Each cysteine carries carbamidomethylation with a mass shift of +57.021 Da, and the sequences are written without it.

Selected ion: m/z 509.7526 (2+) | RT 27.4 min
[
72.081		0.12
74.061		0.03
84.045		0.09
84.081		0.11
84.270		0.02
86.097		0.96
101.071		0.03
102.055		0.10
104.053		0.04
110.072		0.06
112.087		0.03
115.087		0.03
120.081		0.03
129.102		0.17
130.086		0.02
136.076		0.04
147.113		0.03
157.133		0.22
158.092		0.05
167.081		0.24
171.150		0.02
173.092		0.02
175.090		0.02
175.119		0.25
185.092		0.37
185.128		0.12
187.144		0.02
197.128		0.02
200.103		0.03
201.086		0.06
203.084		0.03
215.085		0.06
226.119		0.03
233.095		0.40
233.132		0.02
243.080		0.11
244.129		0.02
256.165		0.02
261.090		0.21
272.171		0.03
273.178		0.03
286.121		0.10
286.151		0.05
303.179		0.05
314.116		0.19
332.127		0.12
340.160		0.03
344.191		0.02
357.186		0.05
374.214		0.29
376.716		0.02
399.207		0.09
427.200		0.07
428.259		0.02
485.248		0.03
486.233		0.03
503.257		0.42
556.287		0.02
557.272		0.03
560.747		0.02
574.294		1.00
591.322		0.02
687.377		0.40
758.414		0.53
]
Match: EMALAEAQR
Estimated confidence: high
Elemental formula: C41H71N13O15S
Theoretical neutral mass: 1017.4913 Da
Cleavages seen: 7 of 8
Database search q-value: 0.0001
Measured neutral mass: 1017.491 Da
Residues the ladder does not order: E1-M2
Ions assigned: y5 (574.294), imm. L/I (86.097), y7 (758.414), y4 (503.257), a2 (233.095), y6 (687.377), y3 (374.214), y1 (175.119), internal AL-CO (157.133), b2 (261.090), b3-H2O (314.116), b3 (332.127), internal AL (185.128), b2-H2O (243.080), a1 (102.055), imm. E-H2O (84.045), b4-H2O (427.200), internal AE (201.086), y2 (303.179), y3-NH3 (357.186), y1-NH3 (158.092), y2-NH3 (286.151), imm. M (104.053), y4-H2O (485.248), y5-NH3 (557.272), internal MA (203.084), imm. Q (101.071), y4-NH3 (486.233), imm. R-NH3 (112.087), internal AQ (200.103), internal ALA (256.165), internal MA-CO (175.090), y6^2 (344.191), internal AE-CO (173.092), y5-H2O (556.287)

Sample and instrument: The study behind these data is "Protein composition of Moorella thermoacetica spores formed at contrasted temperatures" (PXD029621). Material from Moorella thermoacetica ATCC 39073 was analysed. The sample: strain: ATCC 39073; material: spores; treatment: sporulation at 55 °C; medium: meat liver agar; extract: total spore protein extract. The sample was digested using trypsin. MS2 spectra: HCD, acquired on Exactive Plus.